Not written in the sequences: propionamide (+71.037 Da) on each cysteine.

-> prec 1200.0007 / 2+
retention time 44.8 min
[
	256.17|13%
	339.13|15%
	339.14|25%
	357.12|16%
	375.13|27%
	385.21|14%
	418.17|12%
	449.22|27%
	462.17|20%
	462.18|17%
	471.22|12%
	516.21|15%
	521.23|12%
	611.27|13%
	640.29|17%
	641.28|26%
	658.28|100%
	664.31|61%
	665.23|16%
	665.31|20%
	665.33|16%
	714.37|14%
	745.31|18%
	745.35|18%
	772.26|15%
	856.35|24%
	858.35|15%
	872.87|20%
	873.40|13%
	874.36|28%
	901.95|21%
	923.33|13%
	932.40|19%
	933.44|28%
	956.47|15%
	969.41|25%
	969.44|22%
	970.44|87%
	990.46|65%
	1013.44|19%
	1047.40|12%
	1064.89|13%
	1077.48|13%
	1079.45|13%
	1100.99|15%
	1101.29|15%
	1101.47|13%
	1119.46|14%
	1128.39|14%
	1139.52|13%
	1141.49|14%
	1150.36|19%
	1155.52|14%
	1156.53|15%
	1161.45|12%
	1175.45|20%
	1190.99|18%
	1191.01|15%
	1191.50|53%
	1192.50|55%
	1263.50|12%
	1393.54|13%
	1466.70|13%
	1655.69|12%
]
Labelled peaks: 357.12 [b3-H2O], 375.13 [b3], 449.22 [y4], 462.17 [b4], 640.29 [b6-H2O], 658.28 [b6], 664.31 [y6], 745.31 [b7], 856.35 [b8-H2O], 874.36 [b8], 933.44 [y9], 969.44 [y19²⁺], 990.46 [y10], 1077.48 [y11], 1175.45 [b11], 1191.01 [prec-H2O²⁺], 1191.50 [prec-NH3²⁺]
Call: EACSPVSEGDEFSGPATNTCGAK, probability 90%
Mods: only the fixed ones
Mass error: -7.7 ppm
Backbone bonds with an ion: 11 of 22
Protein match: Solute carrier family 7 member 14 (SLC7A14, Q8TBB6)
Location: 462-484
Organism: Homo sapiens
Measured neutral mass: 2397.987 Da

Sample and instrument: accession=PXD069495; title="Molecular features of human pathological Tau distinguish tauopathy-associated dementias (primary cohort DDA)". Sample: Homo sapiens. Sample details: material: cerebral cortex; clinical group: chronic traumatic encephalopathy; extract: sarkosyl-insoluble fraction. Enzymatic digestion was performed using trypsin. The peptides were measured on timsTOF Pro.